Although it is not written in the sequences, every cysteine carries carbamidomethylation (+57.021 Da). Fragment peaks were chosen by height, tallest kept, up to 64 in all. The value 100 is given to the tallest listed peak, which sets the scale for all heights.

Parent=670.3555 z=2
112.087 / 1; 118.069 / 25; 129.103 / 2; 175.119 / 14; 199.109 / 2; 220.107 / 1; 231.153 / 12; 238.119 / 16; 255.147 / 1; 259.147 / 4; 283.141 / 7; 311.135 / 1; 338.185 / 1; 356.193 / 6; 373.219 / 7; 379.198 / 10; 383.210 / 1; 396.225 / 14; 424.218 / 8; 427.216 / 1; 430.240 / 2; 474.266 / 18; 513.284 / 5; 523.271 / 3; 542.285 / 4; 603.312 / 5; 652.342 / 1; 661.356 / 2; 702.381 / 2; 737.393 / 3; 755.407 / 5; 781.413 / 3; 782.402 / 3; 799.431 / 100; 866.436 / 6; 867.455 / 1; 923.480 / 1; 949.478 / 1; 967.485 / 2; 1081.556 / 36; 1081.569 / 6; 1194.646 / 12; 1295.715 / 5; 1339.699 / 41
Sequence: KLMTDYKDIGR
Reliability: 90%
PTMs: none; Explained intensity: 23%; Backbone bonds with an ion: 3 of 10; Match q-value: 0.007; Protein: Proteasome activator BLM10 (BLM10, P43583); Position in protein: 1352-1362; Protein's organism: Saccharomyces cerevisiae; Order not fixed by the main ion series: K1-M3, D5-G10
Fragment annotation: {"y1": 175.119, "y7": 866.436, "y8": 967.485, "b4": 474.266, "y8-H2O": 949.478, "b3-NH3": 356.193, "prec-H2O++": 661.356, "prec": 1339.699, "immonium R-NH3": 112.087}

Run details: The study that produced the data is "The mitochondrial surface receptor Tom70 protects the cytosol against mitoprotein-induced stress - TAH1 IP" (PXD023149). Sample from Saccharomyces cerevisiae. Conditions of this sample: material: cell lysate; extract: GFP-Trap immunoprecipitate. The proteins underwent trypsin digestion. The measurements were made on Q Exactive HF. The software merged each recognised isotope cluster into one peak at charge 1.